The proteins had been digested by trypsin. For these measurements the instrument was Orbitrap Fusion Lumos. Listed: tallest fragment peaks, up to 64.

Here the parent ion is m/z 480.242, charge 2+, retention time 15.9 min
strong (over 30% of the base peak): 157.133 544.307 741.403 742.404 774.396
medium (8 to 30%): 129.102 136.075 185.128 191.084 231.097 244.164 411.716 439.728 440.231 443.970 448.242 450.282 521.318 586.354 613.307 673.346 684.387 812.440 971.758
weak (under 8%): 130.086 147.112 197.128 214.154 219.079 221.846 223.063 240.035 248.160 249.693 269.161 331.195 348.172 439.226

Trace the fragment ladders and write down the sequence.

The precursor's neutral mass is 958.469 Da, given m/z 480.242 and charge 2+.

The y series goes from the C-terminus, and its starting value is water plus a proton (19.018):
y1 147.112: +128.094 = K
y3 450.282: +303.170 = a gap that fits F + R (order open)
y4 521.318: +71.036 = A
y5 684.387: +163.069 = Y
y6 741.403: +57.016 = G
y7 812.440: +71.037 = A
Subtract the last y ion from the whole peptide (MH+): 147.04 = M(+15.99)

These steps get as far as M(ox)AGYA[303.170]K, leaving the gaps open.

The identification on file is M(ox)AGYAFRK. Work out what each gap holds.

Gap 303.170 -> FR (303.170)
Peptide mass: 958.469 Da (calculated).

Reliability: 0.99
Annotated peaks: y1-18 = 129.102, y1-17 = 130.086, immonium Y = 136.075, y1 = 147.112, a2 = 191.084, b2 = 219.079, p-64^2 = 448.242, y3 = 450.282, y4 = 521.318, y5 = 684.387, y6 = 741.403, y7 = 812.440